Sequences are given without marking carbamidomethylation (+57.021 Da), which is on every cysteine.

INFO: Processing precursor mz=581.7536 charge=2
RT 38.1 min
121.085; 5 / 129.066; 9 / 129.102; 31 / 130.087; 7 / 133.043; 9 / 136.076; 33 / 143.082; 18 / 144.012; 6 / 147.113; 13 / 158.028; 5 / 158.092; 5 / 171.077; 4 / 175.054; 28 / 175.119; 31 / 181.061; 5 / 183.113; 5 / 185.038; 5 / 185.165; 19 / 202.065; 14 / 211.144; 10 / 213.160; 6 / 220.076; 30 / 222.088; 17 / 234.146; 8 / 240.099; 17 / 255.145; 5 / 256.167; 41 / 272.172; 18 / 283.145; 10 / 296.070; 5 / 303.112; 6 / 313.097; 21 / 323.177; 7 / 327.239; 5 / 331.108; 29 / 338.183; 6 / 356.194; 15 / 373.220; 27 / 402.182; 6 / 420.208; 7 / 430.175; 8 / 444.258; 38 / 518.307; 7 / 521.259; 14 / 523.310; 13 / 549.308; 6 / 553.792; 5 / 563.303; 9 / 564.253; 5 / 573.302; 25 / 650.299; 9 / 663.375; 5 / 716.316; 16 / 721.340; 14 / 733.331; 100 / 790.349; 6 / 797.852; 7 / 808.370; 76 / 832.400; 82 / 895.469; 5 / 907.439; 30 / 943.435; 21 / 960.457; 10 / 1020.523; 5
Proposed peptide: [Acetyl]-CQVCEAPTR (prob. 90%)
Chemical formula: C45H75N15O17S2
Mass error: +1.7 ppm
Matched intensity: 43%
Bond coverage: 7 of 8
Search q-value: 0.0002
From protein: Collagen IV NC1 domain-containing protein (A0A8R2LTC3)
Neutral mass: 1161.493 Da
Residues the ladder does not order: P7-T8
Ion assignments: 733.331 y6+, 832.400 y7+, 444.258 y4+, 175.119 y1+, 331.108 b2+, 175.054 a1+, 373.220 y3+, 573.302 y5+, 313.097 b2-H2O+, 943.435 y8-NH3+, 356.194 y3-NH3+, 960.457 y8+, 133.043 imm. C(cam), 430.175 b3+, 303.112 a2+, 402.182 a3+, 158.092 y1-NH3+

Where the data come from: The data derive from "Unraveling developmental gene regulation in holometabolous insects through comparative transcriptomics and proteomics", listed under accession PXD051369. The sample is from Bombyx mori. The enzyme used for digestion was trypsin. The instrument in this experiment was Orbitrap Exploris 480; ions were fragmented by HCD.